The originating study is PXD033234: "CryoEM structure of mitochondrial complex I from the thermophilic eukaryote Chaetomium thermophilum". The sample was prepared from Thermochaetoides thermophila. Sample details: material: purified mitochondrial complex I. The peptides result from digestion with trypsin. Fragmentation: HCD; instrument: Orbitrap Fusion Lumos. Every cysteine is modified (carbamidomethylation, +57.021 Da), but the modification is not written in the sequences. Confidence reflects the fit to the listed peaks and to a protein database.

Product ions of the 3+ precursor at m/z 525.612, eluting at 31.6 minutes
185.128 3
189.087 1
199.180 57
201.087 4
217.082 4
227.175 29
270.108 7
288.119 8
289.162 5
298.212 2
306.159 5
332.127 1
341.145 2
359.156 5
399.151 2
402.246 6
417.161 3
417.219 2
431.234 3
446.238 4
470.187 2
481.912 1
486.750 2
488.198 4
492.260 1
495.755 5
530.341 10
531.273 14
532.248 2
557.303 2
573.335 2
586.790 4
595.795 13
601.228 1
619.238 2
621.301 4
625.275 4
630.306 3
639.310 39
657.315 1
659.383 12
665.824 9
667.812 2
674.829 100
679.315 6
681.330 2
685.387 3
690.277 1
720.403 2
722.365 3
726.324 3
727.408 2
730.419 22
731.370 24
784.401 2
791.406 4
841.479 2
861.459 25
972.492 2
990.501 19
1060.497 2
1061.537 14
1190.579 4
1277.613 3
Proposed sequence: ILASEAEMAEKINR - near certain
Formula: C66H115N19O23S; Bonds covered: 12 of 13; Protein match: Prohibitin-like protein (CTHT_0041710, G0SAB8); Location: 278-291; Species: Chaetomium thermophilum; Measured neutral mass: 1573.814 Da
Peak labels:
| m/z | ion |
|---|---|
| 185.128 | internal LA |
| 189.087 | internal SE-CO |
| 199.180 | a2+ |
| 201.087 | internal EA |
| 217.082 | internal SE |
| 227.175 | b2+ |
| 270.108 | internal ASE-H2O |
| 288.119 | internal ASE |
| 289.162 | y2+ |
| 298.212 | b3+ |
| 332.127 | internal AEM |
| 359.156 | internal ASEA |
| 402.246 | y3+ |
| 417.161 | internal SEAE |
| 431.234 | y7++ |
| 486.750 | y8-H2O++ |
| 495.755 | y8++ |
| 530.341 | y4+ |
| 531.273 | y9++ |
| 586.790 | y10-H2O++ |
| 595.795 | y10++ |
| 630.306 | y11-H2O++ |
| 639.310 | y11++ |
| 659.383 | y5+ |
| 665.824 | y12-H2O++ |
| 674.829 | y12++ |
| 722.365 | y13-H2O++ |
| 730.419 | y6+ |
| 731.370 | y13++ |
| 861.459 | y7+ |
| 972.492 | y8-H2O+ |
| 990.501 | y8+ |
| 1061.537 | y9+ |
| 1190.579 | y10+ |
| 1277.613 | y11+ |
Likely also present: LKAEATAVGIEM[+15.9949]VAR (3+), giving y4+ 492.260, y5+ 621.301, b7+ 685.387, y7+ 791.406, b9+ 841.479